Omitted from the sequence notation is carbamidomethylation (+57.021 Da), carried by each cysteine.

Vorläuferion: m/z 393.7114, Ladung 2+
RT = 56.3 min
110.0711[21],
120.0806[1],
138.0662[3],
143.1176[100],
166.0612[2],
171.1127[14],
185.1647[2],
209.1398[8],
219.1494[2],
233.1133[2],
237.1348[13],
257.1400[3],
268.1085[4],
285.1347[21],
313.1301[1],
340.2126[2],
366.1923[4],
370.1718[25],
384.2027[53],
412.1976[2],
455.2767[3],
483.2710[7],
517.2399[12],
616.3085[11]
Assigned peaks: 110.07 [Imm-H], 120.08 [Imm-F], 143.12 [a(2)], 171.11 [b(2)], 209.14 [int. HV-CO], 233.11 [y(2)], 237.13 [int. HV], 257.14 [int. FH-CO], 285.13 [int. FH], 370.17 [y(3)], 384.20 [int. VFH], 483.27 [int. VFHV], 517.24 [y(4)], 616.31 [y(5)]
Best match: GIVFHVD, very high, 98%
Calculated mass: 785.4072 Da | Matched intensity: 93% | Order not fixed by the main ion series: G1-I2, V6-D7

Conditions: Digestion protease: trypsin. For these measurements the instrument was Orbitrap Exploris 480 and fragmentation was done by HCD.